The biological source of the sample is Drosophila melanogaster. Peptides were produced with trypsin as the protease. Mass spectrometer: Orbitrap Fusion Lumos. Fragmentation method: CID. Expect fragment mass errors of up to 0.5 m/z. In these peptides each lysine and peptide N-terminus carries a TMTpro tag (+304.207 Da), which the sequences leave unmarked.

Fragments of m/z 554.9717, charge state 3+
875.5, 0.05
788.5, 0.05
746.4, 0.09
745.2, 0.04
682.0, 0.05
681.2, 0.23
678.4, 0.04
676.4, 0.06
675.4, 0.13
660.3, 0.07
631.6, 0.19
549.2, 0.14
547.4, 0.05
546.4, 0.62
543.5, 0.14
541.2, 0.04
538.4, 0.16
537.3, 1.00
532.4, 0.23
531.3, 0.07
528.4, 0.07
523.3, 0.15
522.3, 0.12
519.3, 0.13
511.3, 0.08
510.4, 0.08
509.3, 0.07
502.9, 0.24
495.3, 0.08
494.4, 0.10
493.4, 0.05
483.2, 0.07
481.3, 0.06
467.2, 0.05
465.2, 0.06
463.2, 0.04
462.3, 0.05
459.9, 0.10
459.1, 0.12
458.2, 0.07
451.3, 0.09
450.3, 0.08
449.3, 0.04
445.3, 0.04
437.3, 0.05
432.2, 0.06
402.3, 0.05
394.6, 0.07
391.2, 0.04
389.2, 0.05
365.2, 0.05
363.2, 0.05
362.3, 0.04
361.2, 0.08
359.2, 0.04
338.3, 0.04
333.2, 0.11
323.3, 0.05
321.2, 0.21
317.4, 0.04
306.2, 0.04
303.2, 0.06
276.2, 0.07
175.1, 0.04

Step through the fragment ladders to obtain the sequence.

Precursor m/z = 554.9717, charge = 3+, neutral mass = 1661.893 Da.

In the y series, reading runs from the C-terminus and begins at water plus a proton (19.018):
y1 175.1: +156.1 = R
y2 303.2: +128.1 = Q
y3 402.3: +99.1 = V
y4 531.3: +129.0 = E
y6 746.4: +215.1 = a gap that could be N + T, or Q + S
y7 875.5: +129.1 = E
Delta mass, final y ion to intact peptide (MH+): 787.4 = residues left unassigned

Beginning at a proton (1.007), read the b ions from the N-terminus:
b2 546.4: +545.4 = a gap that could be L/I + Q, after taking off the terminal +304.21
b3 675.4: +129.0 = E
b4 788.5: +113.1 = L/I

What the steps support is (545.4 Da)ELE(215.1 Da)EVQR; they leave the rest open. Each L may be isoleucine.

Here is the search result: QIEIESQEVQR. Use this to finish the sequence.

545.4 = (tmtpro)-QI (calculated 545.350)
215.1 = SQ (calculated 215.091)
Its calculated mass is 1661.891 Da, and the precursor gives 1661.893.

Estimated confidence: 99%
Ions assigned:
* 175.1 = y1+ +R
* 303.2 = y2+ +Q
* 402.3 = y3+ +V
* 531.3 = y4+ +E
* 746.4 = y6+ +SQ
* 875.5 = y7+ +E
* 546.4 = b2+ +QI
* 675.4 = b3+ +E
* 788.5 = b4+ +I
* 502.9 = b6++ +ES
* 631.6 = b8++ +QE
* 681.2 = b9++ +V
* 321.2 = y5-H2O++
* 528.4 = b2-H2O+
* 549.2 = precursor-H2O+++
* 547.4 = b2+ isotope
* 676.4 = b3+ isotope